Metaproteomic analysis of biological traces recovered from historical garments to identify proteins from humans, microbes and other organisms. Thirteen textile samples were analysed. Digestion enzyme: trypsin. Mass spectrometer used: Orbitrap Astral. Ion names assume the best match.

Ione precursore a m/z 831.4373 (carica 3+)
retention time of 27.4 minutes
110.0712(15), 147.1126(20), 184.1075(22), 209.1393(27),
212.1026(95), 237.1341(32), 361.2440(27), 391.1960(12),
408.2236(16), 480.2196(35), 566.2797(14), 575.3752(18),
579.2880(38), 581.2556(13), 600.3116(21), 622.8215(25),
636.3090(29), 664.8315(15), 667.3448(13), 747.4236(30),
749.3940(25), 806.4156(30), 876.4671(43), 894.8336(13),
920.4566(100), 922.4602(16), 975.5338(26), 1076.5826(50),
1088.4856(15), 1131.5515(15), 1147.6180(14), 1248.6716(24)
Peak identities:
* 110.07 = imm(H)
* 147.11 = y1
* 184.11 = int NP-CO
* 209.14 = a2
* 212.10 = int NP
* 237.13 = b2
* 361.24 = y3
* 480.22 = b4
* 566.28 = b11++
* 575.38 = y5
* 579.29 = b5
* 622.82 = b12++
* 636.31 = b6
* 664.83 = b13-NH3++
* 747.42 = y7
* 749.39 = b7
* 806.42 = b8
* 876.47 = y8
* 920.46 = b9
* 975.53 = y9
* 1076.58 = y10
* 1131.55 = b11
* 1147.62 = y11
* 1248.67 = y12
Best candidate: HVQDVGLGNPNITATVEGDTITLK, very strong
PTMs: none | Chemical formula: C107H178N30O38 | Calculated mass: 2491.2918 Da | Error: -0.7 ppm | Intensity explained: 87% | Backbone bonds with an ion: 17 of 23 | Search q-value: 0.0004 | Observed mass: 2491.290 Da